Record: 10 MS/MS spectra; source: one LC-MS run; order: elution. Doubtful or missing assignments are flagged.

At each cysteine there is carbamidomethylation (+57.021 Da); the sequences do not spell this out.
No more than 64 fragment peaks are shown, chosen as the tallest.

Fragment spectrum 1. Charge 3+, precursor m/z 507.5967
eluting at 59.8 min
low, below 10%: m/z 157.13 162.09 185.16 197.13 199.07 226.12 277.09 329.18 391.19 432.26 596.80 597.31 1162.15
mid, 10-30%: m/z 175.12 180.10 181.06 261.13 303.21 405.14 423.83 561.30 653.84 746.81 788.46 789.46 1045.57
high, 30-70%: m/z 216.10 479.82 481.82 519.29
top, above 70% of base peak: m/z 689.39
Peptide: no reliable match

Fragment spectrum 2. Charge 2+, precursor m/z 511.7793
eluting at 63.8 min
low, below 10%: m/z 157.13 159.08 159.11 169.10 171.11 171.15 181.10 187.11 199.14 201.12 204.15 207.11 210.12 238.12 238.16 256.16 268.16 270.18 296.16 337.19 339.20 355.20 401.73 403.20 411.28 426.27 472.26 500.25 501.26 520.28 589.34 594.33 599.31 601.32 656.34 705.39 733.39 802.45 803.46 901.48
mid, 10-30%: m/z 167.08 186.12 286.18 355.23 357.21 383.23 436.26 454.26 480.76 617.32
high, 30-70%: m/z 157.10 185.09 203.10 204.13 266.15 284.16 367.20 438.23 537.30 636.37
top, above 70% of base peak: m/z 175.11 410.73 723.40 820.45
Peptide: TTPSVVAYGK [98%]
Labelled peaks: a2 = 175.11; y7 = 723.40; y8 = 820.45; y8^2+ = 410.73; y4 = 438.23; y3 = 367.20; y5 = 537.30; b2-H2O = 185.09; b2 = 203.10; y6 = 636.37; y2 = 204.13; internal PSV = 284.16; internal PSV-H2O = 266.15; internal PSVVA = 454.26; internal PSVV = 383.23; internal SVVA = 357.21; y2-H2O = 186.12; internal PSVVAY = 617.32; internal SVV = 286.18; y2-NH3 = 187.11; y7-H2O = 705.39; y8-H2O = 802.45; internal VVA = 270.18; internal VA = 171.11; y5-NH3 = 520.28; internal SVV-H2O = 268.16; internal VV = 199.14; internal VV-CO = 171.15; y8-H2O^2+ = 401.73

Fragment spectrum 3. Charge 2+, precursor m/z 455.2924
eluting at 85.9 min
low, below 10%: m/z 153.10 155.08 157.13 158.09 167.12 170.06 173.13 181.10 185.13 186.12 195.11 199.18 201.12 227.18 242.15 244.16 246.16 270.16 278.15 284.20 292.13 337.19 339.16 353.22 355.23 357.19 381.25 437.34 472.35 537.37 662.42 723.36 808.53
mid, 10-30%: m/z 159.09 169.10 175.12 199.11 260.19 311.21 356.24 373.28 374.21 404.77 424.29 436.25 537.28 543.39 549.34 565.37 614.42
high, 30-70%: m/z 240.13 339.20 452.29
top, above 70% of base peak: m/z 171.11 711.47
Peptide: TPPAAVLIK [98%]
Labelled peaks: a2 = 171.11; y7 = 711.47; internal PAAVL = 452.29; internal PAAV = 339.20; internal PAA = 240.13; y8^2+ = 404.77; b2 = 199.11; y7^2+ = 356.24; y3 = 373.28; internal PPAAVL = 549.34; y6 = 614.42; internal PA = 169.10; y2 = 260.19; internal PAAVLI = 565.37; y5 = 543.39; internal PPAAV = 436.25; internal AVL = 284.20; y4 = 472.35; internal AAV = 242.15; internal AAVL = 355.23; y8 = 808.53; internal PPAA = 337.19; b3-H2O = 278.15; b2-H2O = 181.10; internal LI-CO = 199.18; internal LI = 227.18; internal PP = 195.11; internal PP-CO = 167.12

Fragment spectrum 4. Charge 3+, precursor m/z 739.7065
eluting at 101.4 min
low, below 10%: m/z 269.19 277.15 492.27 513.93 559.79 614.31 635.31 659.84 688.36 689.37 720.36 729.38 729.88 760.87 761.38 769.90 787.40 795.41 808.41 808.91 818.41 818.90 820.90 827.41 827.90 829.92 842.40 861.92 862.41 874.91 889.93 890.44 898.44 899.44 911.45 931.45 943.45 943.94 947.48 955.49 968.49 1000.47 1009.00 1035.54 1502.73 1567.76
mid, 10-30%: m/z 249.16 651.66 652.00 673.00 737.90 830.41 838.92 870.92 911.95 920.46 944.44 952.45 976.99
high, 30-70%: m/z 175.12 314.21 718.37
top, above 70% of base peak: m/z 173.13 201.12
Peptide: SLLYSDITRPGGNM[Oxidation]YTTRR [90%]
Labelled peaks: a2 = 173.13; b2 = 201.12; y1 = 175.12; b3 = 314.21; p-CH4SO^3+ = 718.37; y16-CH4SO^2+ = 920.46; y15-CH4SO^2+ = 838.92; y16^2+ = 952.45; y17-CH4SO^2+ = 976.99; internal LY-CO = 249.16; b17^2+ 13C = 944.44; y15^2+ = 870.92; y17^3+ = 673.00; y13-CH4SO^2+ = 737.90; b17^2+ = 943.94; y17^2+ = 1009.00; y15-NH3^2+ = 862.41; b14^2+ = 761.38; y17-NH3^2+ = 1000.47; y13^2+ = 769.90; y14-CH4SO^2+ = 795.41; internal LY = 277.15; y16^3+ = 635.31; y14^2+ 13C = 827.90; y14-NH3^2+ = 818.90; y16-H2O^2+ = 943.45; y14^2+ = 827.41; y14-H2O^2+ = 818.41; y15-H2O^2+ = 861.92

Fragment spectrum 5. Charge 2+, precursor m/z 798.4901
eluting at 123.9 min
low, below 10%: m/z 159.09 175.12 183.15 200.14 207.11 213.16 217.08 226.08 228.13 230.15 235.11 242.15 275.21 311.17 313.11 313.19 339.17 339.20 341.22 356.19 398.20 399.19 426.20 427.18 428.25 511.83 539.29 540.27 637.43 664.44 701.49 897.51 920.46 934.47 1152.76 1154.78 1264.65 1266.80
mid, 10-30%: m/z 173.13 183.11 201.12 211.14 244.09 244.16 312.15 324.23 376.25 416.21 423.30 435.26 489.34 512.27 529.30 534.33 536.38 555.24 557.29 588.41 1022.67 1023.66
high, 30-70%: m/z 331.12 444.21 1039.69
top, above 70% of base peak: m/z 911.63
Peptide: unknown

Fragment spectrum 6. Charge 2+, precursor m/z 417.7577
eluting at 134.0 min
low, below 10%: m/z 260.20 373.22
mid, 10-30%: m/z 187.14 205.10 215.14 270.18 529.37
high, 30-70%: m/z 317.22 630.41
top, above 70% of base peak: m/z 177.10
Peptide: GFTLVGLK [80%]
Labelled peaks: a2 = 177.10; y3 = 317.22; y6 = 630.41; internal TL-CO = 187.14; y5 = 529.37; internal TL = 215.14; b2 = 205.10; internal LVG = 270.18; y2 = 260.20

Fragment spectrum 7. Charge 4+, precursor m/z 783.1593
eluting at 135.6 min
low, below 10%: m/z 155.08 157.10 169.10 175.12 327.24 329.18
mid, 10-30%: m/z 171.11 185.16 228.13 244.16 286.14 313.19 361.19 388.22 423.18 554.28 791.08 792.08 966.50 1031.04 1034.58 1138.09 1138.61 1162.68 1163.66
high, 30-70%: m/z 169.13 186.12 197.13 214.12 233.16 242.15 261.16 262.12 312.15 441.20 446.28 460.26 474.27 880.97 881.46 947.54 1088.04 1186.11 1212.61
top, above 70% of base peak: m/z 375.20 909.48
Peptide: IFNVVGEPVDELGPVGTEDKSPIHREAPK [90%]
Labelled peaks: b3 = 375.20; y17^2+ = 909.48; a2 = 233.16; internal PV-CO = 169.13; y16^2+ 13C = 881.46; internal NV-CO = 186.12; internal PVD = 312.15; b4 = 474.27; b2 = 261.16; y20^2+ = 1088.04; y22^2+ = 1186.11; internal NV = 214.12; internal EPVD = 441.20; y16^2+ = 880.97; y8 = 947.54; internal FN = 262.12; internal PV = 197.13; internal FNVV = 460.26; y9 = 1034.58; y2 = 244.16; internal LG = 171.11; y10 = 1162.68; y22^3+ = 791.08; internal FNV = 361.19; internal NVV = 313.19; internal VGE = 286.14; internal AP = 169.10; internal GP = 155.08; internal VG = 157.10

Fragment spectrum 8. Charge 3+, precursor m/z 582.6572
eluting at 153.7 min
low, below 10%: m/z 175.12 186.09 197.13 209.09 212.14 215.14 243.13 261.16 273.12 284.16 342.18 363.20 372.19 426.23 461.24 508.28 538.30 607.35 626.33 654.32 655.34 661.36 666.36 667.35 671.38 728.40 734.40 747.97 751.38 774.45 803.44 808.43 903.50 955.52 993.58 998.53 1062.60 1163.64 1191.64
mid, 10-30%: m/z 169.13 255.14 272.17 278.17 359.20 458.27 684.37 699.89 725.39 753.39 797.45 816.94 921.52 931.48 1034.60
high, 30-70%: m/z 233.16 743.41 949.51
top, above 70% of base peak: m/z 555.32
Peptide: IEAAKAFAEFLPSVPR [90%]
Labelled peaks: y5 = 555.32; internal FL-CO = 233.16; y5^2+ = 278.17; y15^2+ = 816.94; b9 = 931.48; y4 = 458.27; y2-NH3 = 255.14; internal VP-CO = 169.13; y2 = 272.17; b11 = 1191.64; internal VP = 197.13; a11 = 1163.64; internal FL = 261.16; y1 = 175.12; y9-NH3 = 998.53; a9 = 903.50; y9^2+ = 508.28; y5-NH3 = 538.30; internal AEFL = 461.24; y15-NH3^2+ = 808.43; b6-NH3^2+ = 284.16; b2 = 243.13; a2 = 215.14

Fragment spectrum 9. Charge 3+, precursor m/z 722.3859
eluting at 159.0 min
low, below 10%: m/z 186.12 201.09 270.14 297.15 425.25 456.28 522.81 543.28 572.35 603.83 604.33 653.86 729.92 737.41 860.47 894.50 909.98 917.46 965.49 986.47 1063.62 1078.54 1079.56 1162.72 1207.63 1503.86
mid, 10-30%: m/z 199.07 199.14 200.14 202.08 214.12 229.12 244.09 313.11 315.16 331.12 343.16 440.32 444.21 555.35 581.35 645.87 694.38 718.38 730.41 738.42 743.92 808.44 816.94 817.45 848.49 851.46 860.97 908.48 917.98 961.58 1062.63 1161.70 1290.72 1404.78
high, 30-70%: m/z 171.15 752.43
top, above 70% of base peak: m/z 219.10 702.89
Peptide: unassigned

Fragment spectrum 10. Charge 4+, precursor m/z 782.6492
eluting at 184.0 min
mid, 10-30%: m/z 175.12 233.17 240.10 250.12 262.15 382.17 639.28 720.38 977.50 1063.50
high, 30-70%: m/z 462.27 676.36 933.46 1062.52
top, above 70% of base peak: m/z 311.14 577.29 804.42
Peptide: EQAAQEIEKQKEVALEQLEEQVDSLSR [90%]
Labelled peaks: y5 = 577.29; y7 = 804.42; b3-H2O = 311.14; y8 = 933.46; y4 = 462.27; y9 = 1062.52; y6 = 676.36; b2-H2O = 240.10; b6-H2O = 639.28; b4-H2O = 382.17; y2 = 262.15; y1 = 175.12

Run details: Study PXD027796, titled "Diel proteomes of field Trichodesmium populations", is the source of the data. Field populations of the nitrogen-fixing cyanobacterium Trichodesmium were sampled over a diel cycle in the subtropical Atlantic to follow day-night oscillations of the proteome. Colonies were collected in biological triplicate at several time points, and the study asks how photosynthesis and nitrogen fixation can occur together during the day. Digestion enzyme: trypsin. The mass spectrometer was Q Exactive HF.